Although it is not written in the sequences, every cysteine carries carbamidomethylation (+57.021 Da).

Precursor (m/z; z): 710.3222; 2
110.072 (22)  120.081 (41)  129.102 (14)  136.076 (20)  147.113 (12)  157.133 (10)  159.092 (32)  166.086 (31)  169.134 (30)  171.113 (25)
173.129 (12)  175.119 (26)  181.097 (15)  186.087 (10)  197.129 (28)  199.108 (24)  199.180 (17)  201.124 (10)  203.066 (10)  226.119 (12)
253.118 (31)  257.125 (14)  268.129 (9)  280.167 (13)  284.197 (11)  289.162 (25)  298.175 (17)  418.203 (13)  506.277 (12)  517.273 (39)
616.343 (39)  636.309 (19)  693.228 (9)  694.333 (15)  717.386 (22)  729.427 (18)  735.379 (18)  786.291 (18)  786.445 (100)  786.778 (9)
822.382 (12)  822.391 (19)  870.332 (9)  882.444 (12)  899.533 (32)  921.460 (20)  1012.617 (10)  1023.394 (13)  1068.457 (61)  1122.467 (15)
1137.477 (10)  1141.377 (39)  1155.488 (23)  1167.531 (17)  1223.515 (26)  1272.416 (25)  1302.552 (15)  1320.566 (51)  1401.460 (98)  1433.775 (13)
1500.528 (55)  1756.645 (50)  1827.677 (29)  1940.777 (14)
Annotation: y1 at 166.086, y2 at 253.118, y8 at 1023.394, y9 at 1122.467, y10 at 1223.515, y11 at 1320.566, b2 at 197.129, b3 at 298.175, b7 at 735.379, b8 at 921.460, b10 at 1167.531, y11-H2O at 1302.552, b3-H2O at 280.167, a2 at 169.134, int(PTVNSH) at 636.309, H immonium at 110.072, F immonium at 120.081, W immonium at 159.092
Likeliest peptide: VPTVNSHWMDSF
Probability: 0.99
Alternatives: none
Explained intensity: 29%
Bonds covered: 8 of 11
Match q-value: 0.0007
Termini: one end was not made by the enzyme
Order taken from the database: N5-H7, M9-D10

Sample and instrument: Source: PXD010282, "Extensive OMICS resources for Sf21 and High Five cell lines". The study covers Spodoptera frugiperda and Trichoplusia ni. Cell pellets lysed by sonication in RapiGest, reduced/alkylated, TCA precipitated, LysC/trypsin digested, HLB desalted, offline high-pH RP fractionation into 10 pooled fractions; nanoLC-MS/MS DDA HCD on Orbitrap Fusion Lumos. Sample details: strain: Sf21; material: cells; extract: tryptic peptides, high pH reversed-phase prefractionated; method: MaxQuant Andromeda peak list, HCD FTMS. The protein sample was treated with trypsin for digestion. Note that fragments of known charge are reported as if singly charged.